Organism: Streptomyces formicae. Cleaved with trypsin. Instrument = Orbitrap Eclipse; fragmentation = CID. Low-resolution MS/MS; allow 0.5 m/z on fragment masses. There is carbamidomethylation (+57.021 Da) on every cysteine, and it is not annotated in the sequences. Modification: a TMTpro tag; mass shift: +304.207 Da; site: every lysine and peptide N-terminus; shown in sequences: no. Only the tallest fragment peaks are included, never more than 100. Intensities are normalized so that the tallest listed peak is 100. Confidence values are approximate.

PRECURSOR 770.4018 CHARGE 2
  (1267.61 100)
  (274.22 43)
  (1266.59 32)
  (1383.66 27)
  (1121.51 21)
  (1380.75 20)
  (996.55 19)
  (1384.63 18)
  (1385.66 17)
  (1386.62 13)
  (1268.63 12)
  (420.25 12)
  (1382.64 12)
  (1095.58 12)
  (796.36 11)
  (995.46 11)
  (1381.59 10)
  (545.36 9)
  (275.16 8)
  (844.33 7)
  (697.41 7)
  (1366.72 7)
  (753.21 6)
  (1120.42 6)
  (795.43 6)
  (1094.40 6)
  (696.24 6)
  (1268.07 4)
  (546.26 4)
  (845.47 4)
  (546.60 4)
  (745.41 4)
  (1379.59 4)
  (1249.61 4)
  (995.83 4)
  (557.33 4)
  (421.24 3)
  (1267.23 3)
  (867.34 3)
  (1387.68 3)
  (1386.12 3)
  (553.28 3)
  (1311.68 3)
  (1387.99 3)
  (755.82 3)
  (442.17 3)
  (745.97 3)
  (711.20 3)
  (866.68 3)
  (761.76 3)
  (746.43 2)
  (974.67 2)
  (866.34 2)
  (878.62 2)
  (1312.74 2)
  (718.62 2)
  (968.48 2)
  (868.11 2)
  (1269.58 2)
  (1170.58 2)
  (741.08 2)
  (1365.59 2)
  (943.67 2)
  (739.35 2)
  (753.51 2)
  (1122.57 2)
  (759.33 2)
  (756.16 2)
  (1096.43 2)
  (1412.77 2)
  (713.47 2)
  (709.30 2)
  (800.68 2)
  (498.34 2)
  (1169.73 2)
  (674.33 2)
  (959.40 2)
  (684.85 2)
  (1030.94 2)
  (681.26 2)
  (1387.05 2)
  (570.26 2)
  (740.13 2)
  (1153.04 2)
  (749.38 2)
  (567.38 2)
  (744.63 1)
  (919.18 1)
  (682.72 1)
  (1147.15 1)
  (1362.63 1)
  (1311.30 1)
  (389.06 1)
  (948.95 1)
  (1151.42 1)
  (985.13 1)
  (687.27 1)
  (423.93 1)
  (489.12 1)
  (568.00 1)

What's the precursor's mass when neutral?
Result 1538.789 Da; calc: (m/z − 1.00728) × 2.

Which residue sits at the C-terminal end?
R, arginine.

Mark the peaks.
y2 +VR at 274.22; y5 +VGD at 545.36; y7 +AE at 745.41; b1 +D at 420.25; b3 +FE at 696.24; b4 +V at 795.43; b5 +A at 866.34; b6 +E at 995.46; b9 +VGD at 1266.59; b10 +V at 1365.59; b1 isotope at 421.24; y5 isotope at 546.26

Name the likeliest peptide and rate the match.
DFEVAEVGDVR
Match confidence: high, 99%

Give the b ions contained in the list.
b1, b3, b4, b5, b6, b9 and b10.

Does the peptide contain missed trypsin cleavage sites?
The peptide contains none.